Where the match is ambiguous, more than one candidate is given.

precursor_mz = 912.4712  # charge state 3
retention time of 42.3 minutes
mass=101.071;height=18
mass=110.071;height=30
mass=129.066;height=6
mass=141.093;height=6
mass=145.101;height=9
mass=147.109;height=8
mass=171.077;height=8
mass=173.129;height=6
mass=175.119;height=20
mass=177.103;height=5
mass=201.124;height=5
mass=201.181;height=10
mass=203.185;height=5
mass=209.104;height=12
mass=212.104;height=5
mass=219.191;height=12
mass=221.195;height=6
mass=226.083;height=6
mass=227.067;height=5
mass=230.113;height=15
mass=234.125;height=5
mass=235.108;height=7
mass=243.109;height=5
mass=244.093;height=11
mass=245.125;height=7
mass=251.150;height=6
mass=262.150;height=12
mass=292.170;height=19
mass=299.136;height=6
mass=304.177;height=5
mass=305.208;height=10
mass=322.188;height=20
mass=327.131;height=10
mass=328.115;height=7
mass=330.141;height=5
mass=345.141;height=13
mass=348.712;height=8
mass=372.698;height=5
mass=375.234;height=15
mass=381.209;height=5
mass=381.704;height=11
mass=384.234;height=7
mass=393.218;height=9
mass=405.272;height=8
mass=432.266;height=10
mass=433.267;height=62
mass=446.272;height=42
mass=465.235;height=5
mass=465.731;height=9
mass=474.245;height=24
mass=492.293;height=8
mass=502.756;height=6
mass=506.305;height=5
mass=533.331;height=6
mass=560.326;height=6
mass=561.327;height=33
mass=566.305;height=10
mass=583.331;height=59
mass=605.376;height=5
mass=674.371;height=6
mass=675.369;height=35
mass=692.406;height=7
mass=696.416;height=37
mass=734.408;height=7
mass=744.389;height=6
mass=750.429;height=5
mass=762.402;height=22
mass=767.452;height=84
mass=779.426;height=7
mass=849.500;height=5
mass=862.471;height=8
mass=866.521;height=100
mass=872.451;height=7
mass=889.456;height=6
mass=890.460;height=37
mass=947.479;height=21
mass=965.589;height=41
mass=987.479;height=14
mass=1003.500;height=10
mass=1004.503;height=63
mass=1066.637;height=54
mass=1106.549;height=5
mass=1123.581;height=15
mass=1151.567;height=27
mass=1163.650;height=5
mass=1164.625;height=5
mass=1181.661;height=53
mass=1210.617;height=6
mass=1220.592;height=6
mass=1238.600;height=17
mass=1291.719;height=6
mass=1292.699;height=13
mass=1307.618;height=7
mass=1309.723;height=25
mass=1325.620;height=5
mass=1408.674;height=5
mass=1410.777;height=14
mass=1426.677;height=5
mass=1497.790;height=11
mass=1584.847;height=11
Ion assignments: y1 = 175.119, y2 = 262.150, y3 = 375.234, y4 = 446.272, y5 = 583.331, y5 2+ = 292.170, y6 = 696.416, y6 2+ = 348.712, y7 = 767.452, y7 2+ = 384.234, y8 = 866.521, y9 = 965.589, y10 = 1066.637, y11 = 1181.661, y12 = 1309.723, y13 = 1410.777, y14 = 1497.790, y15 = 1584.847, b1 = 433.267, b2 = 561.327, b3 = 675.369, b4 = 762.402, b5 = 890.460, b6 = 947.479, b7 = 1004.503, b8 = 1151.567, b9 = 1238.600, b10 = 1325.620, b11 = 1426.677, y2-NH3 = 245.125, y5-NH3 = 566.305, y7-NH3 = 750.429, y8-NH3 = 849.500, y11-H2O = 1163.650, y11-NH3 = 1164.625, y12-H2O = 1291.719, y12-NH3 = 1292.699, b4-H2O = 744.389, b5-H2O = 872.451, b7-NH3 = 987.479, b9-H2O = 1220.592, b10-H2O = 1307.618, b11-H2O = 1408.674, a1 = 405.272, a2 = 533.331, a4 = 734.408, a5 = 862.471, a8 = 1123.581, a9 = 1210.617, TV-CO internal = 173.129, TV internal = 201.124, HA internal = 209.104, TQ-H2O internal = 212.104, TQ internal = 230.113, FS internal = 235.108, QN internal = 243.109, QD internal = 244.093, LH internal = 251.150, ALH internal = 322.188, TQD-H2O internal = 327.131, QNS internal = 330.141, TQD internal = 345.141, imm Q = 101.071, imm H = 110.071
Best hit: [+304.2054]-QQNSQGGFSSTQDTVVALHALSR, confident, 99%
Mass error: -0.9 ppm
Explained intensity: 82%
Cleavages seen: 22 of 22
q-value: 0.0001
Observed mass: 2734.392 Da
Residues the ladder does not order: none

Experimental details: Species of origin: Capra hircus. Proteolysis: trypsin. Instrument: Q Exactive HF.